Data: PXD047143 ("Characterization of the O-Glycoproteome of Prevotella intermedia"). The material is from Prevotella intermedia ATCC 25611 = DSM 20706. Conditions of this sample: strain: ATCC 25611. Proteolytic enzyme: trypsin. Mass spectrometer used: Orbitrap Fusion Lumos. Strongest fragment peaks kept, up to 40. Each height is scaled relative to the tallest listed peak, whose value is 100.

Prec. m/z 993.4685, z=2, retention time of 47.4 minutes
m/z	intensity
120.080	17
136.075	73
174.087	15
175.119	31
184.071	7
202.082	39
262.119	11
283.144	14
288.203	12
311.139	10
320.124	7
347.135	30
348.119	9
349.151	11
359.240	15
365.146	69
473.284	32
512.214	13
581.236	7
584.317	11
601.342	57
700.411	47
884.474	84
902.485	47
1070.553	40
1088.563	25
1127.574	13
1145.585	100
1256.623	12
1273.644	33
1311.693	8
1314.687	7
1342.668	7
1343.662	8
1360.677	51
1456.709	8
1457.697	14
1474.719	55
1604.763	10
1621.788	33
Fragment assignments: 120.080 immonium F | 136.075 immonium Y | 174.087 a2 | 175.119 y1 | 184.071 b2-H2O | 202.082 b2 | 262.119 internal FN | 283.144 internal YF-CO | 288.203 y2 | 311.139 internal YF | 347.135 b3-H2O | 348.119 b3-NH3 | 349.151 internal FNS | 359.240 y3 | 365.146 b3 | 473.284 y4 | 512.214 b4 | 584.317 y5-NH3 | 601.342 y5 | 700.411 y6 | 902.485 y7 | 1088.563 y8 | 1145.585 y9 | 1256.623 y10-NH3 | 1273.644 y10 | 1342.668 y11-H2O | 1343.662 y11-H2O+i | 1360.677 y11 | 1456.709 y12-H2O | 1457.697 y12-NH3 | 1474.719 y12 | 1604.763 y13-NH3 | 1621.788 y13
Call: NSYFNSQGWW(+15.99)VQNALR [probable, 90%]
PTMs: oxidation on W10; Formula: C90H124N26O26; Monoisotopic mass: 1984.9180 Da; Mass error: +2.2 ppm; Explained intensity: 85%; Backbone bonds with an ion: 14 of 15; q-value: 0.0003; Precursor neutral mass: 1984.922 Da